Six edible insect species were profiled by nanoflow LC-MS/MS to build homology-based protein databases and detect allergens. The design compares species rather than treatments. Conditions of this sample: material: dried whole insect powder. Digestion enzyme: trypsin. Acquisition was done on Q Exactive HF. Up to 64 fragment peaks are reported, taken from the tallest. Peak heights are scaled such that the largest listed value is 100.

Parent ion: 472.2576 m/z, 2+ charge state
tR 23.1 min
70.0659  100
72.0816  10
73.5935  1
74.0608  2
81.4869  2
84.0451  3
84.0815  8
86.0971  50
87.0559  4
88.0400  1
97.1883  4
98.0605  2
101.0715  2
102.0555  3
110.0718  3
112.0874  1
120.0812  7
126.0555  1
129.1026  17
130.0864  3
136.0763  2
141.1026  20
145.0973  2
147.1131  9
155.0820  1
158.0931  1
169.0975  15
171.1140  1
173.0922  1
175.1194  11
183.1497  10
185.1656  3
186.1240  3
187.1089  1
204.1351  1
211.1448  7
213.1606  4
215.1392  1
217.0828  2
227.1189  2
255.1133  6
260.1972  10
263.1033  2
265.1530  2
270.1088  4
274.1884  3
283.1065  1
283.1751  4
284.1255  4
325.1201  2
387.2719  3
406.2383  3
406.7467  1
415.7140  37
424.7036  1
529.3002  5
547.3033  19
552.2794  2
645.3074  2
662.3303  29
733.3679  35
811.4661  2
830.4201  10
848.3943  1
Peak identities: 70.0659 P immonium | 72.0816 V immonium | 86.0971 L/I immonium | 112.0874 R-NH3 immonium | 141.1026 PA-CO internal | 158.0931 y(1)-NH3 | 169.0975 PA internal | 175.1194 y(1) | 183.1497 a(2) | 185.1656 IV-CO internal | 211.1448 b(2) | 213.1606 IV internal | 274.1884 y(2) | 284.1255 PAN(+0.98) internal | 387.2719 y(3) | 415.7140 y(7)++ | 547.3033 y(4) | 645.3074 y(5)-NH3 | 662.3303 y(5) | 733.3679 y(6) | 830.4201 y(7)
Best hit: LPAN(+0.98)C(+57.02)IVR 99%
Mass error: +5.3 ppm
Protein match: Vitellogenin B (A0A4Y5R7W2)
Residues: 1215-1222